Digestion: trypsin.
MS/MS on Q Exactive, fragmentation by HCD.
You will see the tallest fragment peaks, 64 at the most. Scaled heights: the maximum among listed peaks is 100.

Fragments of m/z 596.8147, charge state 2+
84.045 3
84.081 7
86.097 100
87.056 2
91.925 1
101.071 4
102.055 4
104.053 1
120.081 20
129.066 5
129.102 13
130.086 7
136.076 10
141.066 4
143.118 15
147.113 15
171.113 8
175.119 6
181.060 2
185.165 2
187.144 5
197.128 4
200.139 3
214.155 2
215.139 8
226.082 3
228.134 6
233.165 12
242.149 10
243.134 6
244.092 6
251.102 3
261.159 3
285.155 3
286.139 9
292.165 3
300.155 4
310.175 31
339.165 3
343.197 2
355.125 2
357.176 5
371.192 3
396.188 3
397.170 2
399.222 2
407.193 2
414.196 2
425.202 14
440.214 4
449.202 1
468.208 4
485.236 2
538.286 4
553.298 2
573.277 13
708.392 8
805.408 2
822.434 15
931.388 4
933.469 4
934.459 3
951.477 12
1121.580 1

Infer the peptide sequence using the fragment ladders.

Precursor m/z 596.8147 at 2+ works out to 1191.615 Da neutral mass.

Stepping through the y ions from the C-terminus, beginning from water plus a proton (19.018):
y1 147.113: +128.095 = K
y2 310.175: +163.062 = Y
y3 425.202: +115.027 = D
y4 538.286: +113.084 = L/I
y6 708.392: +170.106 = tentatively A + V, or G + L/I, order unknown
y7 822.434: +114.042 = N
y8 951.477: +129.043 = E
y10 1121.580: +170.103 = tentatively A + V, or G + L/I, order unknown
Subtracting the last y ion from MH+: 71.04 = A

b ladder (N-terminus first), start = proton (1.007):
b ion 129.066: +128.059 = tentatively Q, or A + G, order unknown
b ion 242.149: +113.083 = L/I
b ion 371.192: +129.043 = E
b ion 485.236: +114.044 = N

Across the two ladders, b 129.066 to the complement of y 1121.580: 57.02 = G

The steps fix AGLEN(170.106 Da)LDYK, where a mass stands for residues that they leave open. L is written for L/I.

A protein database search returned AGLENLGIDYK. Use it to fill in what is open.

170.106: LG, 170.106 by calculation
Total: 1191.614 Da calculated, 1191.615 Da from the precursor.

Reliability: secure, 99%
Peak labels:
* 84.045 = E-H2O immonium
* 84.081 = K-NH3 immonium
* 86.097 = L/I immonium
* 87.056 = N immonium
* 101.071 = a2
* 102.055 = E immonium
* 129.066 = b2
* 129.102 = y1-H2O
* 130.086 = y1-NH3
* 136.076 = Y immonium
* 143.118 = GL-CO internal
* 147.113 = y1
* 171.113 = GL internal
* 200.139 = NL-CO internal
* 214.155 = a3
* 215.139 = LE-CO internal
* 226.082 = EN-H2O internal
* 228.134 = NL internal
* 242.149 = b3
* 243.134 = LE internal
* 244.092 = EN internal
* 285.155 = NLG internal
* 286.139 = GID internal
* 292.165 = y2-H2O
* 300.155 = GLE internal
* 310.175 = y2
* 339.165 = LEN-H2O internal
* 343.197 = a4
* 357.176 = LEN internal
* 371.192 = b4
* 399.222 = LGID internal
* 407.193 = y3-H2O
* 414.196 = GLEN internal
* 425.202 = y3
* 449.202 = GIDY internal
* 468.208 = b5-NH3
* 485.236 = b5
* 538.286 = y4
* 708.392 = y6
* 805.408 = y7-NH3
* 822.434 = y7
* 933.469 = y8-H2O
* 934.459 = y8-NH3
* 951.477 = y8
* 1121.580 = y10